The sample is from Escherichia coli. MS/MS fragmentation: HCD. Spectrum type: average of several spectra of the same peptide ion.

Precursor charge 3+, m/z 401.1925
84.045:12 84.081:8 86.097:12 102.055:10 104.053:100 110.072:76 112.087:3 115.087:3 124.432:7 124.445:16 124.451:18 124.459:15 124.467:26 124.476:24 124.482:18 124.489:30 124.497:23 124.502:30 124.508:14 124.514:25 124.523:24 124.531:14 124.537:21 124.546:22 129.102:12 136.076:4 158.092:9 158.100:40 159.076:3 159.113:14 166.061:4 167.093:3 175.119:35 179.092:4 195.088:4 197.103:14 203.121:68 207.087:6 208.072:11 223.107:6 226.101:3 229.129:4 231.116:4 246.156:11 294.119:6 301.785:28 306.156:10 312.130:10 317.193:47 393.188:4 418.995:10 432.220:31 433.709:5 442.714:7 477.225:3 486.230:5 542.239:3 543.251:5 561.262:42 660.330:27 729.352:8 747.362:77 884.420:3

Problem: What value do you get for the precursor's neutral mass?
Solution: 1200.556 Da, found by subtracting 1.00728 from the m/z and multiplying the difference by 3.

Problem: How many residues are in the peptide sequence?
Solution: Number of residues: 11.

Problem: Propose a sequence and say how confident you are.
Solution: MVSHSVEDAAR
Assignment confidence: almost certain, 99%

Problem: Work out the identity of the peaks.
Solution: imm M 104.05 | y_7 747.36 | imm H 110.07 | a_2 203.12 | y_3 317.19 | y_5 561.26 | y_1 175.12 | y_4 432.22 | y_6 660.33 | imm E-H2O 84.05 | y_2 246.16 | imm E 102.06 | SHS internal 312.13 | y_1-NH3 158.09 | y_7-H2O 729.35 | y_8++ 442.71 | SHS-H2O internal 294.12 | y_5-H2O 543.25 | y_8-H2O++ 433.71 | y_9++ 486.23 | b_2 231.12 | y_2-NH3 229.13 | b_5 542.24 | y_8 884.42 | y_9-H2O++ 477.23 | imm R-NH3 112.09

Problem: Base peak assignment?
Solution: The ion imm M gives the peak at m/z 104.053; it corresponds to the immonium ion of methionine.